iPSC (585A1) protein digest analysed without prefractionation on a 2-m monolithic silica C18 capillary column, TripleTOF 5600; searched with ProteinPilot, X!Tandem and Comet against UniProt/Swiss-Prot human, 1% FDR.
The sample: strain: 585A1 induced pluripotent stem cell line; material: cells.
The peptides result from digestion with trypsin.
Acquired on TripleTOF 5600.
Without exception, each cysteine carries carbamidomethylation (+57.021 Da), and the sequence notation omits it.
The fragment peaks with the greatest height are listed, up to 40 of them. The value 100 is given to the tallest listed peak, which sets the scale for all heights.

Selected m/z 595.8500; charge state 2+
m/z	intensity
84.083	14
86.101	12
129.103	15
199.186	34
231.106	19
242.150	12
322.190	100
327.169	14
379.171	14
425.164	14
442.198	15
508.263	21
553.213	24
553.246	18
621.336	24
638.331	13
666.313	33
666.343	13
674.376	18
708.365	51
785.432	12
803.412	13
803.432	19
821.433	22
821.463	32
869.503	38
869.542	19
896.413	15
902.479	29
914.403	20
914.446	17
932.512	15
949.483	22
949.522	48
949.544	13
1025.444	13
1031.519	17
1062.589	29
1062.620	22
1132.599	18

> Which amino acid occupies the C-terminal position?
R, arginine.

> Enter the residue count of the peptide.
Peptide length = 10 residues.

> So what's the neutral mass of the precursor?
1189.685 Da; that is (m/z − 1.00728) times 2.

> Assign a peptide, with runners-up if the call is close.
KLQLSLADFR (prob. 0.99)

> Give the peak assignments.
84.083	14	none
86.101	12	none
129.103	15	none
199.186	34	none
231.106	19	none
242.150	12	none
322.190	100	y2
327.169	14	none
379.171	14	none
425.164	14	none
442.198	15	none
508.263	21	none
553.213	24	none
553.246	18	none
621.336	24	y5
638.331	13	none
666.313	33	none
666.343	13	none
674.376	18	none
708.365	51	y6
785.432	12	none
803.412	13	none
803.432	19	y7-H2O
821.433	22	none
821.463	32	y7
869.503	38	b8
869.542	19	none
896.413	15	none
902.479	29	none
914.403	20	none
914.446	17	none
932.512	15	none
949.483	22	none
949.522	48	y8
949.544	13	none
1025.444	13	none
1031.519	17	none
1062.589	29	y9
1062.620	22	none
1132.599	18	none

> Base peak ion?
The peak at m/z 322.190 is assigned to y2, which represents the last 2 residues (FR), charge 1+.